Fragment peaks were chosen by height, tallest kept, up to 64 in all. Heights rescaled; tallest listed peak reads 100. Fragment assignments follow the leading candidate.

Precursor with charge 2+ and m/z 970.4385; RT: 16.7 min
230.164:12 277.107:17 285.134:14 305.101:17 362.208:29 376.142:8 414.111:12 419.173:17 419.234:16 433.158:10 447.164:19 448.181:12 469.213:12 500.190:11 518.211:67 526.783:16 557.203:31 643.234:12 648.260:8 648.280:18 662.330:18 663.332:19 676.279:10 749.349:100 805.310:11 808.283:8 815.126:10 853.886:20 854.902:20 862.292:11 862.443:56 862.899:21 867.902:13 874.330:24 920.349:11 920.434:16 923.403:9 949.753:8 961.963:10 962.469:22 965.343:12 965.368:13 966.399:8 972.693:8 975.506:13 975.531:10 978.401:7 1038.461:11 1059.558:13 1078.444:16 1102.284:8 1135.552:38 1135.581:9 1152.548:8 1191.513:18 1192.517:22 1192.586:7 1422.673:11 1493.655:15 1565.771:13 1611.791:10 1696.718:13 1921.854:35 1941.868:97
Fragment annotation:
| m/z | ion |
|---|---|
| 362.208 | y3 |
| 419.173 | a4 |
| 447.164 | b4 |
| 500.190 | b5-H2O |
| 518.211 | b5 |
| 557.203 | b6-H2O |
| 648.280 | a7 |
| 662.330 | y6 |
| 676.279 | b7 |
| 749.349 | y7 |
| 805.310 | b8 |
| 862.443 | y8 |
| 965.343 | b9 |
| 975.531 | y9 |
| 1078.444 | b10 |
| 1135.552 | y10 |
| 1191.513 | b11 |
| 1192.517 | b11 isotope |
| 1422.673 | y13 |
Match: [Carbamidomethyl]-SC[Carbamidomethyl]AAAGTEC[Carbamidomethyl]LISGWGNTK (0.75)
Neutral mass: 1938.862 Da

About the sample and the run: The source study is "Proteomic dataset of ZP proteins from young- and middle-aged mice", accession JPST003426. The material is from Mus musculus. Sample conditions: material: zona pellucida from MII oocytes. Enzyme: trypsin.